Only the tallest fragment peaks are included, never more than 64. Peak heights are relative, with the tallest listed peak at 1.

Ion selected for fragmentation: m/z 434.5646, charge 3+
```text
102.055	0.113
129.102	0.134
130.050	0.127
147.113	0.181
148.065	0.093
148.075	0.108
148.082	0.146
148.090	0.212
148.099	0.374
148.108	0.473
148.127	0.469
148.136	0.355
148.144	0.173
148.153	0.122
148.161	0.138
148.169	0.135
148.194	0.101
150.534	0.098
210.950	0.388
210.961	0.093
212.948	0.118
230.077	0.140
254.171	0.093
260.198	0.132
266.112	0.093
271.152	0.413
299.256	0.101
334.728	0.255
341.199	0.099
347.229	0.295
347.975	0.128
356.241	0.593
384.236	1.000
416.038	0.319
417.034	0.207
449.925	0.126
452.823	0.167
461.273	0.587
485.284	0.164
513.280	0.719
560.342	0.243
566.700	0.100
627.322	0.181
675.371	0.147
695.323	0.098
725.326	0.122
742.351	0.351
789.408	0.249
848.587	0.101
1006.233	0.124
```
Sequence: RNLENDVNSLK
Posterior probability: 99%
Alternatives: none in contention
Modifications: none
Chemical formula: C53H92N18O20
Share of listed intensity explained: 50%
Bonds covered: 9 of 10
Source protein: Rho-associated protein kinase 2 (ROCK2, O75116)
Protein's organism: Homo sapiens
Precursor neutral mass: 1300.672 Da
Residues whose order the peaks leave open: R1-N2
Peaks accounted for: 384.24: b_3; 513.28: b_4; 356.24: a_3; 461.27: y_4; 271.15: b_2; 742.35: b_6; 347.23: y_3; 789.41: y_7; 560.34: y_5; 147.11: y_1; 627.32: b_5; 485.28: a_4; 675.37: y_6; 230.08: internal-ND; 129.10: y_1-H2O; 260.20: y_2; 725.33: b_6-NH3; 102.06: immonium E

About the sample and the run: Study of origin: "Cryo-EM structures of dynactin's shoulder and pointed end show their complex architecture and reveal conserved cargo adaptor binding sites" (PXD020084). The sample under study is from Homo sapiens. Sample conditions: run type: fraction series; material: purified dynactin complex from brain; treatment: BS3 crosslinking; dose: 1.5 mM BS3; time: 2 hours crosslinking at 4 °C; extract: strong cation exchange crosslink enrichment; fraction: SCX fractions 20-21. Enzyme used for proteolysis: trypsin. The peptides were measured on Orbitrap Fusion Lumos.